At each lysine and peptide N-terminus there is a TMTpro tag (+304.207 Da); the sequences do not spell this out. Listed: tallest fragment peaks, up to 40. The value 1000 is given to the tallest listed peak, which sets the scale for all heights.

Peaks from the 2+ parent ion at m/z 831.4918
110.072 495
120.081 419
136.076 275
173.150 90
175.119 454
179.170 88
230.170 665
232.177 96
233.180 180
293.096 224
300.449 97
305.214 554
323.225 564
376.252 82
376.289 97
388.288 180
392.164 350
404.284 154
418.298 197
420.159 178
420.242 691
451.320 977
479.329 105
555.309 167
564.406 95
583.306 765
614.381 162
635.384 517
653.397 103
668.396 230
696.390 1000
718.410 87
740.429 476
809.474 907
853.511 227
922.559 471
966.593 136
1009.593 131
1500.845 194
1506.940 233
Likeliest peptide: DYIIISW(ox)K (strong, 90%)
Modifications: oxidation on W7; Elemental formula: C67[13C]14H126N12[15N]4O20; Calculated mass: 1660.9685 Da; Precursor mass error: +0.3 ppm; From protein: Myomesin-1 (MYOM1, P52179); Residues: 524-531; Observed mass: 1660.969 Da; Order not shown by the fragments: none
Marked peaks:
y1 +K 451.320
y2 +W(ox) 653.397
y3 +S 740.429
y4 +I 853.511
y5 +I 966.593
b1 +D 420.242
b2 +Y 583.306
b3 +I 696.390
b4 +I 809.474
b5 +I 922.559
b6 +S 1009.593
y2-H2O 635.384
a2 555.309
a3 668.396
Imm-Y 136.076
whole tag 305.214

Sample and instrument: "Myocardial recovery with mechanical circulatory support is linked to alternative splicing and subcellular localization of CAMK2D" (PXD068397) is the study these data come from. The biological source of the sample is Homo sapiens. The peptides come from proteins digested with trypsin. For these measurements the instrument was Q Exactive HF-X. Processing: isotope clusters collapsed and converted to charge 1; other peaks left as measured.